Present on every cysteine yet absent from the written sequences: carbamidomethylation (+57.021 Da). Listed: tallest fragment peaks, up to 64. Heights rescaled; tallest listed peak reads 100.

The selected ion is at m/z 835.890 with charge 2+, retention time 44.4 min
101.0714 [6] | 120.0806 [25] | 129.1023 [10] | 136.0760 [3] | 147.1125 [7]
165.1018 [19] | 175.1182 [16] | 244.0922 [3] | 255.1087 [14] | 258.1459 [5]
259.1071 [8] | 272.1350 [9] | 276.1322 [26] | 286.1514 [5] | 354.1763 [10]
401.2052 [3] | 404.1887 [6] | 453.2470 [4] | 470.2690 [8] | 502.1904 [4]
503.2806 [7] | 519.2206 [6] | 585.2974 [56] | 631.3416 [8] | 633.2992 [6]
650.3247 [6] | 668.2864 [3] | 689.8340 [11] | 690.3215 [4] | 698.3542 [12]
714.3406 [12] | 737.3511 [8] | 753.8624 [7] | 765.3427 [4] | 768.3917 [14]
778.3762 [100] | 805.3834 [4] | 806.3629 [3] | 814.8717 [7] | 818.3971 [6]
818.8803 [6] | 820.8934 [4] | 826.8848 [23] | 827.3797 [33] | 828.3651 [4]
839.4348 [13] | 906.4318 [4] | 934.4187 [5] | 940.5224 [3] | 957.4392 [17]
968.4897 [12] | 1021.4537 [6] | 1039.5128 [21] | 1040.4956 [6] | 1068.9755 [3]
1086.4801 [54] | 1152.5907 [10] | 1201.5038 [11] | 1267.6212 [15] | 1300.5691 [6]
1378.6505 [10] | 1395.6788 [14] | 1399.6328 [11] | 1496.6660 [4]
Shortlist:
#1 DRVVDEGYSPSYGAR (almost certain)
Theoretical neutral mass: 1669.7696 Da; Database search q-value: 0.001; Observed mass: 1669.765 Da; Order not shown by the fragments: G7-Y8, P10-A14
Annotation: imm(Y) 136.0760; y1 175.1182; b2-NH3 255.1087; b2 272.1350; y3-NH3 286.1514; b3-NH3 354.1763; b4-NH3 453.2470; b4 470.2690; b5 585.2974; y6-NH3 633.2992; y6 650.3247; b6 714.3406; y7 737.3511; y14 2+ 778.3762; prec-H2O 2+ 826.8848; prec-NH3 2+ 827.3797; a8 906.4318; b8 934.4187; y9 957.4392; b9 1021.4537; y10 1086.4801; y11 1201.5038; y12 1300.5691; y13 1399.6328; b14 1496.6660

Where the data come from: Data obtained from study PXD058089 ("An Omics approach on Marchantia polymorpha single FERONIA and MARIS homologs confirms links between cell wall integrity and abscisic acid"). Sampled organism(s): Marchantia polymorpha. Experimental condition: run type: fraction series; material: thallus with rhizoids; pooled conditions: Tak-1, Tak-2, Mpfer-1, Mpmri-1; extract: strong cation exchange fractionation; fraction: SCX fraction 7. Enzyme: trypsin. Spectra from Q Exactive Plus, fragmentation method HCD.